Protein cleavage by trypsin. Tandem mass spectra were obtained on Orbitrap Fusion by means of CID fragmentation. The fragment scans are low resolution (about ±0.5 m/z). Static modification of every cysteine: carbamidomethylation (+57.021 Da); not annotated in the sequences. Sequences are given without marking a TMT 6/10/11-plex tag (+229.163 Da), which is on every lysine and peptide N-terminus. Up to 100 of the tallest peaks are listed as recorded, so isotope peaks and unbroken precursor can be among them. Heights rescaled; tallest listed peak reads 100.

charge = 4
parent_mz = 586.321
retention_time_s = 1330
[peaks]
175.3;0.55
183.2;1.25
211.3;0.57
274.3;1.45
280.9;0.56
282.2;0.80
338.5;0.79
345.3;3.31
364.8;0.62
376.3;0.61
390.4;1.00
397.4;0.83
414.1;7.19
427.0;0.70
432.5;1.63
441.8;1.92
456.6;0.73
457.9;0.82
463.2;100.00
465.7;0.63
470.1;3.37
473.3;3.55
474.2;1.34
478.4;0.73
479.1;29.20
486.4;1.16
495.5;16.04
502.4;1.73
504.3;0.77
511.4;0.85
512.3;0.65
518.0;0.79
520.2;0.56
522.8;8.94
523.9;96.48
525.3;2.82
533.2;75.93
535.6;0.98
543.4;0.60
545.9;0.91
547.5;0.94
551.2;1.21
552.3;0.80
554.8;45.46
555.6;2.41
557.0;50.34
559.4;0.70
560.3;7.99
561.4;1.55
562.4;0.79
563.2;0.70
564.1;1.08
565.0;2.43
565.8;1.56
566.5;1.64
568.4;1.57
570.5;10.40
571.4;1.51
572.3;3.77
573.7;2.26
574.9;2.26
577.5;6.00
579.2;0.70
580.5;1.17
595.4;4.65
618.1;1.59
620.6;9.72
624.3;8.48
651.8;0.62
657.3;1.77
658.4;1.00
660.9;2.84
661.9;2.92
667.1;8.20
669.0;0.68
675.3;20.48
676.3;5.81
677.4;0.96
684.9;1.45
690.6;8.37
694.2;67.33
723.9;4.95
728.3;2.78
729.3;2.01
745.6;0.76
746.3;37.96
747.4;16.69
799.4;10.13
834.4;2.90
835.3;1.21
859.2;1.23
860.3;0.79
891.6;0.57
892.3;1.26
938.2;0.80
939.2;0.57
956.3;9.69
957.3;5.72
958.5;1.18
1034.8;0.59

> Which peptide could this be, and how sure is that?
RRQEQIQAM[Oxidation]PLADSQAVR (firm, 99%)

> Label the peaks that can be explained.
463.2,b9+++
533.2,b11+++
694.2,b9++
557.0,b12+++
746.3,y7
479.1,y9++
675.3,y6
747.4,y7 isotope
495.5,b10+++
799.4,b4
620.6,b8++
956.3,y9
624.3,b14+++
690.6,b16+++
560.3,y5
676.3,y6 isotope
957.3,y9 isotope
473.3,y4
345.3,y3
834.4,b12++
525.3,b2-NH3
728.3,y7-H2O
561.4,y5 isotope
474.2,y4 isotope